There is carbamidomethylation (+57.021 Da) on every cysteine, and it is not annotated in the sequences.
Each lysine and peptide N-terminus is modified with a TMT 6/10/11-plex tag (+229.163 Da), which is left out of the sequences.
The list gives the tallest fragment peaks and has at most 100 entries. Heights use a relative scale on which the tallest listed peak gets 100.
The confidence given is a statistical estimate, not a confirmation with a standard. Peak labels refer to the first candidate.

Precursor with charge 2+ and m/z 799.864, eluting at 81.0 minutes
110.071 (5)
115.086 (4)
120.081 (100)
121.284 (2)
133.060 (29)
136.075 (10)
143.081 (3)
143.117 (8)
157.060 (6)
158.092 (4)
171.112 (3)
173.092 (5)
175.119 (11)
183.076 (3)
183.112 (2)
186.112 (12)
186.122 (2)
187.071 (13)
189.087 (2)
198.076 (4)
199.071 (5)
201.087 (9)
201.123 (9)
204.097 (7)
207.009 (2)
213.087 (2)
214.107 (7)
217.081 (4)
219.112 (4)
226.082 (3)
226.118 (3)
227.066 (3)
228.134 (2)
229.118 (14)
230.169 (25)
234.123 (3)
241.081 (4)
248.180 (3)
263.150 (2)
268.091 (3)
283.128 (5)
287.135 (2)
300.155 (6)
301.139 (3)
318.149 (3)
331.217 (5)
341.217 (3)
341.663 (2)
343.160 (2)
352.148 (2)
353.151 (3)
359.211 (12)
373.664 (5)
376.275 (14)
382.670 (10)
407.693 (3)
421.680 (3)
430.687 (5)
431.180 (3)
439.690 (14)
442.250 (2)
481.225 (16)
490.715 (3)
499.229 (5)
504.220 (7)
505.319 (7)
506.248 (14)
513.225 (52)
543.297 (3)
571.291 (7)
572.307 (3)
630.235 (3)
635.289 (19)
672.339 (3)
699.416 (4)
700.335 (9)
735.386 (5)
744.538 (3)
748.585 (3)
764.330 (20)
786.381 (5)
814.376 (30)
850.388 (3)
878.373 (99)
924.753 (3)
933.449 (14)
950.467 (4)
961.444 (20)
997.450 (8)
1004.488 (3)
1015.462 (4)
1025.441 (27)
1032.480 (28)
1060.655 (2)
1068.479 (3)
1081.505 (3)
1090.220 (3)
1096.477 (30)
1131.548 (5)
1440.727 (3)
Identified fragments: y1 = 133.06 | y2 = 204.10 | b1 = 359.21 | b2 = 506.25 | b3 = 635.29 | b4 = 764.33 | b5 = 878.37 | b6 = 1025.44 | b7 = 1096.48 | y2-NH3 = 187.07 | b2-CH4SO = 442.25 | b3-CH4SO = 571.29 | b4-CH4SO = 700.34 | b5-CH4SO = 814.38 | b6-CH4SO = 961.44 | b7-CH4SO = 1032.48 | b8-CH4SO = 1131.55 | a1 = 331.22 | a6 = 997.45 | a7 = 1068.48 | AA-CO internal = 115.09 | AA internal = 143.08 | AV-CO internal = 143.12 | AV internal = 171.11 | EA-CO internal = 173.09 | EA-H2O internal = 183.08 | EA internal = 201.09 | VE-CO internal = 201.12 | FA internal = 219.11 | VE internal = 229.12 | AVE internal = 300.16 | imm F = 120.08 | intact tag = 230.17
Rank 1: EM(+15.99)EENFAVEAAN
Match confidence: 99%
Close rivals: nothing close
Mods: oxidation on M2 | Molecular formula: C64[13C]4H104N15[15N]O26S | Explained intensity: 62% | Backbone bonds with an ion: 9 of 11 | From protein: Vimentin (VIM, P08670) | Residues whose order the peaks leave open: V8-A10

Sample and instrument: Sample origin: Homo sapiens. The sample: strain: MIA PaCa-2; material: cells. The proteins had been digested by trypsin. Acquisition instrument: Q Exactive.